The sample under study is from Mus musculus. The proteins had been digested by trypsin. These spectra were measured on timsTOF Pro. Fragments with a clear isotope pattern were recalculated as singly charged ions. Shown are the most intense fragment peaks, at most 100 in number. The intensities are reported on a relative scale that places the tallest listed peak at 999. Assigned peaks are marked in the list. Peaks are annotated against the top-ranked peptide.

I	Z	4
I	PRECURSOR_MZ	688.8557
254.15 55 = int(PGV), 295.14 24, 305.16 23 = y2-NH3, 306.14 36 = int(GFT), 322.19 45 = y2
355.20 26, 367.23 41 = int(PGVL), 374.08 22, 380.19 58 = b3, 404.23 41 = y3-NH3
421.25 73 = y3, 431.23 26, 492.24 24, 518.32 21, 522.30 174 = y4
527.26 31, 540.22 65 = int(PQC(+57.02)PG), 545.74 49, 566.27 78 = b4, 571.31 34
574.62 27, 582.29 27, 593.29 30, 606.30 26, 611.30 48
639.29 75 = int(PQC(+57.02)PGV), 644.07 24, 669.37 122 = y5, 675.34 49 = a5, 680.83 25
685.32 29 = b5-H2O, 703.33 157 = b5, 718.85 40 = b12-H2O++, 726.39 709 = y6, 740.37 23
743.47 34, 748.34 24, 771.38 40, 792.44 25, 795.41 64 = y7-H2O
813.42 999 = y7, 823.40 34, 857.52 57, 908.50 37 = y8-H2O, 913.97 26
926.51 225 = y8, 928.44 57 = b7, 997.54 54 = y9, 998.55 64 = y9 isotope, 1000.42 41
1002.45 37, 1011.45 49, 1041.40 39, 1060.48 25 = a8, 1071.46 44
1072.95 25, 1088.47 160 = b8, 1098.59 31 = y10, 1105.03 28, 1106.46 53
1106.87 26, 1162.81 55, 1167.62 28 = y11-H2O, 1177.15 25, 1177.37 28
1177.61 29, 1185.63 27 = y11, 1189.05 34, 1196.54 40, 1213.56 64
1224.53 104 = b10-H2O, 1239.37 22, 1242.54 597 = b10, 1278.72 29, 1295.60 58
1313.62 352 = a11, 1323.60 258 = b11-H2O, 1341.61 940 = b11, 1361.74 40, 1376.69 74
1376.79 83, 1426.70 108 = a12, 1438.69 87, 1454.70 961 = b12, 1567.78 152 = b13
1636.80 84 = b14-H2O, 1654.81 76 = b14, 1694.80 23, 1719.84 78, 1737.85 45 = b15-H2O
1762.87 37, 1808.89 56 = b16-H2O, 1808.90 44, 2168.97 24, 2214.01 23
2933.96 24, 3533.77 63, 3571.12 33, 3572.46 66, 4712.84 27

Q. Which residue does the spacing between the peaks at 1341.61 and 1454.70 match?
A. It works out to 113.09, which fits leucine or isoleucine (L/I) (residue mass 113.08).

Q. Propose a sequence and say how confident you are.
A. ELHWHPQC(+57.02)PGVLISTALSGFTVFR
Certainty: 99%

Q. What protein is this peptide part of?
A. Glutamate-rich WD repeat-containing protein 1 (Grwd1, Q810D6), residues 419 to 442.

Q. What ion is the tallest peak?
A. The peak at m/z 813.42 is assigned to y7, which represents the last 7 residues (SGFTVFR), charge 1+.